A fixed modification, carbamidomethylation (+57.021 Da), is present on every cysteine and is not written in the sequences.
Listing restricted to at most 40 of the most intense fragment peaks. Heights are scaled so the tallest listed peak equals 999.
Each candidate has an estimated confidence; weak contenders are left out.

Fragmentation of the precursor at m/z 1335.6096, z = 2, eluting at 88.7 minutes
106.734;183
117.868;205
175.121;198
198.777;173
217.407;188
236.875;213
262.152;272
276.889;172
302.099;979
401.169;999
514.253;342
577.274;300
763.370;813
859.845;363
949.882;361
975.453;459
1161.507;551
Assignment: DADVLYTDIWVSMGEPDSVWESR
Confidence in the match: 0.90
Not ruled out: none
Modified residues: none | Formula: C118H172N28O41S | Matched intensity: 73% | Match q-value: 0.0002 | Protein: Ornithine carbamoyltransferase (HMPREF9195_01151, A0AA87TEX5) | Observed mass: 2669.205 Da
Peaks accounted for: 175.12 is y1 | 262.15 is y2 | 302.10 is b3 | 401.17 is b4 | 514.25 is b5 | 577.27 is y4 | 763.37 is y6 | 975.45 is y8 | 1161.51 is y10

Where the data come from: Sample conditions: material: cell pellet. The proteins were cleaved with trypsin. Instrument: Q Exactive.